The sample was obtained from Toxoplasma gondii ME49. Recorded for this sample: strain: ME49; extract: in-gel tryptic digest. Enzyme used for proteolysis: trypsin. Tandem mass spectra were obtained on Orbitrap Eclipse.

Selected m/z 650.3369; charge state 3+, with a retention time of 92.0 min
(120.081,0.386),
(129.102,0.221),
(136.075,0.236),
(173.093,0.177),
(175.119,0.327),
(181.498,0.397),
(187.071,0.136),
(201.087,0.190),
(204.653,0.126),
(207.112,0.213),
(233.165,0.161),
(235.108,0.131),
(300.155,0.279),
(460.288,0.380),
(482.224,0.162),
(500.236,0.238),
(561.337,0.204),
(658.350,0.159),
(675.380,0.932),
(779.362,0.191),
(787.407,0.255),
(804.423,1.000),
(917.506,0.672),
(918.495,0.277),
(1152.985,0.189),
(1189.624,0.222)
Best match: EALGEIFGSQLENTTALR [0.99]
Elemental formula: C84H137N23O30; Bond coverage: 9 of 17; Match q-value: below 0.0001; From protein: Tetratricopeptide repeat-containing protein (TGME49_223710, A0A125YL51); Location: 841-858; Species: Toxoplasma gondii
Assigned peaks: 120.081 = imm F, 173.093 = a2, 175.119 = y1, 187.071 = internal GE, 201.087 = b2, 300.155 = internal LGE, 460.288 = y4, 482.224 = b5-H2O, 500.236 = b5, 561.337 = y5, 658.350 = y6-NH3, 675.380 = y6, 804.423 = y7, 917.506 = y8, 1189.624 = y11